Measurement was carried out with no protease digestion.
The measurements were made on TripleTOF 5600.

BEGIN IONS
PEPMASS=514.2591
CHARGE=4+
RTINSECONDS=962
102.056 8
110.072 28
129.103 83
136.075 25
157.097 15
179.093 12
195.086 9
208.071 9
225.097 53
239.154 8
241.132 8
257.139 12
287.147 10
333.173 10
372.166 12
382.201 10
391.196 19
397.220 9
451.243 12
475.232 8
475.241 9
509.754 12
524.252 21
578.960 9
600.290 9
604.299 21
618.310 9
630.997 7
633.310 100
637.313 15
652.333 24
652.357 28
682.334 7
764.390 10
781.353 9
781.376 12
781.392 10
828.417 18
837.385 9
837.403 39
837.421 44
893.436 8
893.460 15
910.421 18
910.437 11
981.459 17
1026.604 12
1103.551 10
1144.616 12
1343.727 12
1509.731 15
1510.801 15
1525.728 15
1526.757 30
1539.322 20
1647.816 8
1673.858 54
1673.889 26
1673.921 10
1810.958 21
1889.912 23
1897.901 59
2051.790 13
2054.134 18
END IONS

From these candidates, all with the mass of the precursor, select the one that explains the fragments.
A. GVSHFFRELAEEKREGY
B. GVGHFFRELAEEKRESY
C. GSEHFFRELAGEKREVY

Choice A, GVSHFFRELAEEKREGY. For the b and y ions, the match counts are 16 for A, 5 for B and 2 for C.

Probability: 99%
Explained peaks: y15+++ (633.310); a2 (129.103); y15 (1897.901); y13 (1673.858); int. SH (225.097); y13++ (837.421); y12 (1526.757); imm. H (110.072); imm. Y (136.075); y5 (652.333); y4 (524.252); y14+++ (604.299); y6++ (391.196); y13-H2O++ (828.417); y7 (910.421); y8 (981.459); b2 (157.097); b11++ (637.313); y12-NH3 (1509.731); int. FFR (451.243); precursor-H2O++++ (509.754); y6 (781.376); b10 (1144.616); int. SHF (372.166); b10+++ (382.201); imm. E (102.056); y15++++ (475.232)